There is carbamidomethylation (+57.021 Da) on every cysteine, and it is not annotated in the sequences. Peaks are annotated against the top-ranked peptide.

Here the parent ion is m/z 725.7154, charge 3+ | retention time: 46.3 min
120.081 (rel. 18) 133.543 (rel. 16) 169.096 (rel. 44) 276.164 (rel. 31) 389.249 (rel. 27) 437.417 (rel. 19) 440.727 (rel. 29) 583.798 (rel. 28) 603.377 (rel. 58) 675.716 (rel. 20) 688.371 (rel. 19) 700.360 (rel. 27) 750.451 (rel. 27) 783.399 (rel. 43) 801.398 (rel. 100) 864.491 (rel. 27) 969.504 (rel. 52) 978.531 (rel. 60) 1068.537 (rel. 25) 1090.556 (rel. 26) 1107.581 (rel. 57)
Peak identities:
mz,ion
276.164,y2 +TR
389.249,y3 +L
603.377,y5 +TL
750.451,y6 +F
864.491,y7 +N
978.531,y8 +N
1107.581,y9 +E
700.360,b7
801.398,b8 +T
969.504,b10 +PA
1090.556,y9-NH3
169.096,b2-NH3
783.399,b8-H2O
440.727,b9-H2O 2+
120.081,Imm-F
Likeliest peptide: KGANESLTPAVENNFTLLTR
Probability correct: 99%
Modified residues: none; Formula: C94H155N27O32; Calculated mass: 2174.1331 Da; Matched intensity: 83%; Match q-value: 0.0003; Source protein: MICOS complex subunit MIC60-2 (immt-2, Q9XXN2); Taxon: Caenorhabditis elegans; Observed mass: 2174.124 Da; Residues whose order the peaks leave open: K1-L7, P9-A10, T16-L17, T19-R20

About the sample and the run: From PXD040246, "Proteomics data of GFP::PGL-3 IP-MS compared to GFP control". organism=Caenorhabditis elegans. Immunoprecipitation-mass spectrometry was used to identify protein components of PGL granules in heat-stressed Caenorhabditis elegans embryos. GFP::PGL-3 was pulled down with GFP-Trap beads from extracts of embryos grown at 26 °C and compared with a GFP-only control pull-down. Conditions of this sample: material: embryos; treatment: heat stress (26 °C); extract: GFP-Trap immunoprecipitation. The protein sample was treated with trypsin for digestion. Recorded with HCD fragmentation (instrument: Orbitrap Exploris 480).